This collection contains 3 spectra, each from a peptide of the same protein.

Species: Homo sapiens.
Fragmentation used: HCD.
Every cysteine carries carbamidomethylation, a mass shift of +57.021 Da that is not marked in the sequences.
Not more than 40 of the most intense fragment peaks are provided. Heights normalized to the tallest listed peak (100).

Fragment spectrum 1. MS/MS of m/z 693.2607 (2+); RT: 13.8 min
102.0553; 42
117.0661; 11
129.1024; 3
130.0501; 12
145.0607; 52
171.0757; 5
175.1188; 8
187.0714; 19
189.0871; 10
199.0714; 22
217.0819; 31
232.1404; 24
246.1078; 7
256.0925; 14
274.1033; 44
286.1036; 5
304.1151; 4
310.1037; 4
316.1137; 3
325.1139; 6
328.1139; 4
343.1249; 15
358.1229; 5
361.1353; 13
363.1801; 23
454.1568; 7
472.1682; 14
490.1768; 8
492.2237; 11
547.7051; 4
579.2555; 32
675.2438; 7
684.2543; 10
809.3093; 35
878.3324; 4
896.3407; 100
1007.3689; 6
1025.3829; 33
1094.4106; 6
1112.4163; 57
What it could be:
1. SGESESDDSEMGR (confidence 0.99)
Peak identities:
Imm-E 102.0553
a2 117.0661
b2 145.0607
y1 175.1188
int. GE 187.0714
int. ES-28 189.0871
int. ES-18 199.0714
int. ES 217.0819
y2 232.1404
a3 246.1078
b3-18 256.0925
b3 274.1033
int. SES-18 286.1036
int. SES 304.1151
b4-18 343.1249
b4 361.1353
y3 363.1801
b5-18 472.1682
b5 490.1768
y4 492.2237
y10-18^2 547.7051
y5 579.2555
precursor-18^2 684.2543
y7 809.3093
y8-18 878.3324
y8 896.3407
y9-18 1007.3689
y9 1025.3829
y10-18 1094.4106
y10 1112.4163

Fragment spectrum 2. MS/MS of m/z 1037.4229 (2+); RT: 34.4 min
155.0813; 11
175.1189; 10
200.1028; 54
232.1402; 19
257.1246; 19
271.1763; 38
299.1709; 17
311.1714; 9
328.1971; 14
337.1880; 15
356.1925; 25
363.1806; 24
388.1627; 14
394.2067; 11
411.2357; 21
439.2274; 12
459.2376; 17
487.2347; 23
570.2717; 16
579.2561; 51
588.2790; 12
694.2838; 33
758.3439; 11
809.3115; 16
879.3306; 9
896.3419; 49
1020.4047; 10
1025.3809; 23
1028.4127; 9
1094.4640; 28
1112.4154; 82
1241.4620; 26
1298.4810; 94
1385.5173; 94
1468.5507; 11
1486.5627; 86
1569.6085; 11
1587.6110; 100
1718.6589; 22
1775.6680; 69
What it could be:
1. AGAVGMTTSGESESDDSEMGR (confidence 0.99)
Peak identities:
y1 175.1189
b3 200.1028
y2 232.1402
a4 271.1763
b4 299.1709
a5 328.1971
b5 356.1925
y3 363.1806
a6 459.2376
b6 487.2347
b7-18 570.2717
y5 579.2561
b7 588.2790
y6 694.2838
b9-18 758.3439
y7 809.3115
y8 896.3419
y9 1025.3809
precursor-18^2 1028.4127
y10 1112.4154
y11 1241.4620
y12 1298.4810
y13 1385.5173
y14-18 1468.5507
y14 1486.5627
y15-18 1569.6085
y15 1587.6110
y16 1718.6589
y17 1775.6680

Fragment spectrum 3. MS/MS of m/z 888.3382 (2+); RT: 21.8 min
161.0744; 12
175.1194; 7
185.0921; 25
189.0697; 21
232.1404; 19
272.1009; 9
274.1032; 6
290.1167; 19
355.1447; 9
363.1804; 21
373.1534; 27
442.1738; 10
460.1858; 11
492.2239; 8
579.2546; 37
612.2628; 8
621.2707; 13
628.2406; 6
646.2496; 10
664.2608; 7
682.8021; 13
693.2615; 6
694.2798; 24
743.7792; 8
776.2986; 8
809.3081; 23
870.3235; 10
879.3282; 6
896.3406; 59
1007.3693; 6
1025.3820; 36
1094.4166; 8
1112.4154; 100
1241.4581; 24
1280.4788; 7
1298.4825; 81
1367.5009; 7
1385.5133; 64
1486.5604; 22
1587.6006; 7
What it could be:
1. GMTTSGESESDDSEMGR (confidence 0.99)
Peak identities:
a2 161.0744
y1 175.1194
b2 189.0697
y2 232.1404
int. SGE 274.1032
b3 290.1167
y3 363.1804
b4-18 373.1534
b5-18 460.1858
y4 492.2239
y5 579.2546
b7-18 646.2496
b7 664.2608
y13^2 693.2615
y6 694.2798
y14^2 743.7792
y7 809.3081
precursor-18^2 879.3282
y8 896.3406
y9-18 1007.3693
y9 1025.3820
y10 1112.4154
y11 1241.4581
y12-18 1280.4788
y12 1298.4825
y13-18 1367.5009
y13 1385.5133
y14 1486.5604
y15 1587.6006

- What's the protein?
  E3 ubiquitin-protein ligase TRIP12 (TRIP12, Q14669).